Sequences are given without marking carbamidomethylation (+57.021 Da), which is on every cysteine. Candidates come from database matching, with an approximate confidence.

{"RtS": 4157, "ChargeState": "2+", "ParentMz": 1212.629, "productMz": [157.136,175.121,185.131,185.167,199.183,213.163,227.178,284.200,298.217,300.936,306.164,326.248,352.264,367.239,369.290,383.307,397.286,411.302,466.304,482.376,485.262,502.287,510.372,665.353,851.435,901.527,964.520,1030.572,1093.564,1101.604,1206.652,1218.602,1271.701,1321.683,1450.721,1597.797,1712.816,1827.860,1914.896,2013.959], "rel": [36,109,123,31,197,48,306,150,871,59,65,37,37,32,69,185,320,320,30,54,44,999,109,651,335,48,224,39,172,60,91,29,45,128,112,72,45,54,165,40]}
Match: IIALVSDDFEDLELWYPVMR 99%
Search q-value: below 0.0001
Matched peaks: 175.121 [y1], 306.164 [y2], 502.287 [y4], 665.353 [y5], 851.435 [y6], 964.520 [y7], 1093.564 [y8], 1206.652 [y9], 1321.683 [y10], 1450.721 [y11], 1597.797 [y12], 1712.816 [y13], 1827.860 [y14], 1914.896 [y15], 2013.959 [y16], 227.178 [b2], 298.217 [b3], 411.302 [b4], 510.372 [b5], 1218.602 [b11], 485.262 [y4-NH3], 199.183 [a2], 383.307 [a4], 482.376 [a5], 157.136 [int IA-CO], 185.131 [int IA], 185.167 [int LV-CO], 213.163 [int LV], 284.200 [int ALV], 397.286 [int IALV]

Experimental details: Sample conditions: material: bacterial cells; medium: meat simulation medium; time: exponential growth phase. Peptides were generated by digestion with trypsin. Instrument: Q Exactive HF-X (fragmentation by HCD).